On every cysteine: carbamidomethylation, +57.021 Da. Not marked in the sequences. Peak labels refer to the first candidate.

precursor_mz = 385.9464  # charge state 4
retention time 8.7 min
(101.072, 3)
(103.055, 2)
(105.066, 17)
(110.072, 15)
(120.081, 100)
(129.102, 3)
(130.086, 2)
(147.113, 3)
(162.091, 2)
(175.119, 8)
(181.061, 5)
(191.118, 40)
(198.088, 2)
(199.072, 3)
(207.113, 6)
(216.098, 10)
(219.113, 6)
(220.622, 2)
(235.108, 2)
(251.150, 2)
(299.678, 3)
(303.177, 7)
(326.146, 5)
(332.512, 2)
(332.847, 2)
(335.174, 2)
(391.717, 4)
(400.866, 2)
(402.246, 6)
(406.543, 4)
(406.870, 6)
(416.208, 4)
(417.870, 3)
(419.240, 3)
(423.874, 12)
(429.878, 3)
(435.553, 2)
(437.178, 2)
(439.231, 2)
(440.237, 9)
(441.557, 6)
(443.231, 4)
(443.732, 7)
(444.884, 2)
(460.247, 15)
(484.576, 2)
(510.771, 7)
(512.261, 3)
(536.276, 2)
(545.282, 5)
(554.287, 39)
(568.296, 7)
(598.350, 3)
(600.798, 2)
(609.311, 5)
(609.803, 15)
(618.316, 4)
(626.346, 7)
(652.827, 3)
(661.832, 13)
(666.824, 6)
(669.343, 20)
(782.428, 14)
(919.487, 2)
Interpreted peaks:
- y1, 175.119
- y2, 303.177
- y3, 440.237
- y3²⁺, 220.622
- y4, 568.296
- y5, 669.343
- y5²⁺, 335.174
- y6, 782.428
- y6²⁺, 391.717
- y7, 919.487
- y7²⁺, 460.247
- y8²⁺, 510.771
- y9²⁺, 554.287
- y10²⁺, 618.316
- y11²⁺, 661.832
- y11³⁺, 441.557
- b2, 219.113
- y9-H2O²⁺, 545.282
- y10-H2O²⁺, 609.311
- y10-NH3²⁺, 609.803
- y11-H2O²⁺, 652.827
- a2, 191.118
- int(SQ-H2O), 198.088
- int(FS-CO), 207.113
- int(SQ), 216.098
- int(FS), 235.108
- int(HL), 251.150
- int(STH), 326.146
- int(STHL), 439.231
- immonium Q, 101.072
- immonium H, 110.072
- immonium F, 120.081
Top hit: AFSQSTHLTQHQR - 0.65; or AFSQTSHLTQHQR - 0.30

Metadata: The sample derives from Homo sapiens. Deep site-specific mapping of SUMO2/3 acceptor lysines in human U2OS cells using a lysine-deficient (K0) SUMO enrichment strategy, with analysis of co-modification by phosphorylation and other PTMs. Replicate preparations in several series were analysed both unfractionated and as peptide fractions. The sample: strain: U2OS; material: cells; method: Q Exactive HF; fraction: F5. The protease here was trypsin. Fragmentation type: HCD.